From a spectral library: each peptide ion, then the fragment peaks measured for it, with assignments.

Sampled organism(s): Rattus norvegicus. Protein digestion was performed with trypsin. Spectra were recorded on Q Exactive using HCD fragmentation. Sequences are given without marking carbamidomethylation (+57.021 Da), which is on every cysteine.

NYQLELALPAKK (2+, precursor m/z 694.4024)
141.1019	261	?
147.1126	485	y1
155.0816	213	?
157.1338	543	?
169.0974	538	?
169.1341	152	?
175.1188	305	?
185.1287	900	?
185.1656	188	?
186.0877	161	?
187.1440	246	?
197.1294	154	?
200.1039	208	?
201.0876	320	?
215.1395	150	?
226.1186	333	?
229.1007	139	?
233.0926	190	?
246.1824	139	?
250.1192	862	a2
260.1982	139	?
268.1656	261	?
272.1243	134	?
278.1134	267	b2
282.1807	249	internal ALP
294.1478	295	?
295.1468	137	?
297.1920	291	internal PAK
300.7876	150	?
311.2072	438	?
314.1750	449	?
332.1615	150	?
339.2033	428	?
385.2092	139	?
393.2131	262	?
406.1711	534	b3
410.2400	135	?
424.2911	308	?
443.2966	909	y4
452.2866	190	?
556.3832	145	y5
577.3330	999	?
627.4182	238	y6
648.3726	897	?
740.5064	320	y7
761.4651	227	?
763.4078	164	?
800.4584	218	?
864.4579	371	?
869.5490	480	y8
870.5283	160	?
871.5067	291	?
875.5021	542	?
934.4899	167	?
935.4953	683	?
982.6402	462	y9
983.6298	180	?
986.5270	185	?
1003.5551	306	?
1048.5708	235	?
1072.5801	205	?
1074.5983	363	?
1110.7017	289	y10
1203.6393	185	?
Match confidence: 99%

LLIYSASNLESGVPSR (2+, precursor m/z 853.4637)
147.1127	122	?
169.1334	57	internal VP-CO
171.0772	60	?
175.1187	183	y1
187.0716	120	?
197.1287	60	internal VP
199.1808	506	a2
201.1254	58	?
212.1045	68	?
213.0876	60	?
227.1758	999	b2
241.0830	62	?
244.1659	246	?
249.1589	169	internal IY-CO
259.0922	58	?
270.1086	92	?
277.1551	93	internal IY
298.1039	94	?
300.7904	71	?
316.1126	77	?
327.1287	60	?
340.2604	233	b3
342.1798	100	y3-NH3
346.1771	61	?
359.2036	799	y3
367.2352	86	?
368.1920	56	?
487.3231	79	?
515.2925	123	y5
524.3087	58	?
528.2217	93	?
602.3336	258	y6
640.2878	58	?
658.3029	73	?
715.4296	96	?
731.3688	262	y7
777.3533	164	?
793.4059	59	?
830.4443	70	?
844.4484	123	y8
845.4352	135	b8-NH3
846.4391	137	b8-NH3+i
866.5379	111	?
892.4752	64	?
901.5023	158	?
916.4759	58	?
949.4932	83	?
958.4919	189	y9
1000.5626	112	?
1045.5281	419	y10
1063.5406	93	?
1064.5411	142	?
1116.5682	305	y11
1135.6317	167	?
1186.5857	75	y12-NH3
1192.6578	244	?
1203.5939	699	y12
1263.6975	83	?
1300.6957	60	?
1349.6472	61	y13-NH3
1366.6581	575	y13
1368.6519	109	?
1479.7449	158	y14
1480.7284	101	?
Match confidence: 99%